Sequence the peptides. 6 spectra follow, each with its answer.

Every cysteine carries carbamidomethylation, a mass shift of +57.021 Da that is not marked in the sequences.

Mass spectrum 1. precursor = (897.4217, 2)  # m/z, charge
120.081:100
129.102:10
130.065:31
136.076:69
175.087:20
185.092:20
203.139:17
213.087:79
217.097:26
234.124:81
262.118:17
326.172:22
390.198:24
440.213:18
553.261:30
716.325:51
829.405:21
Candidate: NFPDLNTYIYYNEK - 90%
Error: -1.1 ppm
Ions assigned: {"imm. F": 120.081, "y1-18": 129.102, "imm. Y": 136.076, "internal-PD-28": 185.092, "internal-PD": 213.087, "a2": 234.124, "b2": 262.118, "internal-PDL": 326.172, "y3": 390.198, "internal-PDLN": 440.213, "y4": 553.261, "y5": 716.325, "y6": 829.405}

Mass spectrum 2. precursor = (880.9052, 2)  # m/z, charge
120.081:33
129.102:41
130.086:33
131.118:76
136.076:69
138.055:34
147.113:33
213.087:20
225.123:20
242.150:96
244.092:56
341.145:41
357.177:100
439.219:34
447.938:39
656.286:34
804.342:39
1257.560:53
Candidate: LQDFPDQLSDYYEK - 90%
Error: +1.0 ppm
Ions assigned: {"imm. F": 120.081, "y1-18": 129.102, "y1-17": 130.086, "imm. Y": 136.076, "y1": 147.113, "internal-PD": 213.087, "b2-17": 225.123, "b2": 242.150, "internal-QD": 244.092, "internal-PDQ": 341.145, "b3": 357.177, "y3": 439.219, "internal-PDQLSD": 656.286, "y6": 804.342, "y10": 1257.560}

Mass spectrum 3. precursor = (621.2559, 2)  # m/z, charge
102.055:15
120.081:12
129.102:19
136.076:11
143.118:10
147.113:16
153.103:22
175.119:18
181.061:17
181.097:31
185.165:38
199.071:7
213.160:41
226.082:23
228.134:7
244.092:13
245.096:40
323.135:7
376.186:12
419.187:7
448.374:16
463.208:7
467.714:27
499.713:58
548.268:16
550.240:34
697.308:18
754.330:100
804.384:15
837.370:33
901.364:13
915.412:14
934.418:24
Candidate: ENPM(ox)GFSCQR - 99%
Error: +0.6 ppm
Ions assigned: {"a1": 102.055, "imm. F": 120.081, "y1": 175.119, "b2-18": 226.082, "b2": 244.092, "internal-PM(ox)": 245.096, "b3-18": 323.135, "y3": 463.208, "y8-64(2+)": 467.714, "y8(2+)": 499.713, "y4": 550.240, "y5": 697.308, "y6": 754.330, "y7-64": 837.370, "y7": 901.364, "y8-64": 934.418}

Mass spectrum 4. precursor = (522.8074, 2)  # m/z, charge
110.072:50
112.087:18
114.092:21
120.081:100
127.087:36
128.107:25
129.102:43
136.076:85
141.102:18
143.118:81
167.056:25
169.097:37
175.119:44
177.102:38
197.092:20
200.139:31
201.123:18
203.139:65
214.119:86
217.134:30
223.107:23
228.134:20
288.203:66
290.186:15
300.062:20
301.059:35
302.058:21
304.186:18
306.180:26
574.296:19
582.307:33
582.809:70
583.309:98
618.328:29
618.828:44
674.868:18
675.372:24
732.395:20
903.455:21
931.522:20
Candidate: ISTNILDLR - 90%
Error: +2.6 ppm
Ions assigned: {"imm. R-17": 112.087, "y1": 175.119, "b2": 201.123, "y2": 288.203, "y8": 931.522}

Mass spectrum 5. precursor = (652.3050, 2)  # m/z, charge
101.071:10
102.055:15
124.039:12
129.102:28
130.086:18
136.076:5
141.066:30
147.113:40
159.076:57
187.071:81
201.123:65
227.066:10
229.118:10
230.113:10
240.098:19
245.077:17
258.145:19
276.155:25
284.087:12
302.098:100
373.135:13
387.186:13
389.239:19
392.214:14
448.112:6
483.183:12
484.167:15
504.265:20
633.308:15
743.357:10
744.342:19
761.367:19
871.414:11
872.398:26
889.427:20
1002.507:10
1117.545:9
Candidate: GEDIQQEDIEK - 99%
Error: +1.2 ppm
Ions assigned: {"imm. Q": 101.071, "imm. E": 102.055, "y1-18": 129.102, "y1-17": 130.086, "y1": 147.113, "a2": 159.076, "b2": 187.071, "internal-DI-28": 201.123, "internal-ED-18": 227.066, "internal-DI": 229.118, "internal-ED": 245.077, "y2-18": 258.145, "y2": 276.155, "b3-18": 284.087, "b3": 302.098, "internal-QED": 373.135, "y3": 389.239, "y4": 504.265, "y5": 633.308, "y6-18": 743.357, "y6-17": 744.342, "y6": 761.367, "y7-18": 871.414, "y7-17": 872.398, "y7": 889.427, "y8": 1002.507, "y9": 1117.545}

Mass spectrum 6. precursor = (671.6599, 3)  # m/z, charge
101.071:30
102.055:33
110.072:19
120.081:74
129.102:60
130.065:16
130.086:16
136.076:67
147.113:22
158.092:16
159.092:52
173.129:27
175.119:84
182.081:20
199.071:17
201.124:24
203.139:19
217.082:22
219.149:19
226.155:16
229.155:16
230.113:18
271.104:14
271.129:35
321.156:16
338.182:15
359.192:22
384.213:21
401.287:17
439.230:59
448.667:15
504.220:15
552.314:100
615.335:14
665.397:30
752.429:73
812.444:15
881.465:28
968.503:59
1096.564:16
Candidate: GGSSGWGGGLTQSESIITYR - 90%
Error: -1.0 ppm
Ions assigned: {"imm. Q": 101.071, "imm. E": 102.055, "imm. Y": 136.076, "y1-17": 158.092, "imm. W": 159.092, "internal-SI-28": 173.129, "y1": 175.119, "internal-SE-18": 199.071, "internal-SI": 201.124, "internal-SE": 217.082, "internal-TQ": 230.113, "b4-18": 271.104, "y2-17": 321.156, "y2": 338.182, "y3": 439.230, "y4": 552.314, "y5": 665.397, "y6": 752.429, "y7": 881.465, "y8": 968.503, "y9": 1096.564}

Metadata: The sample comes from Equus caballus. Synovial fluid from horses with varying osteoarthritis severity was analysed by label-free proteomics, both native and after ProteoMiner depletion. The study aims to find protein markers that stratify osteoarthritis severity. The enzyme used for digestion was trypsin. Measurements were performed with Q Exactive as the instrument.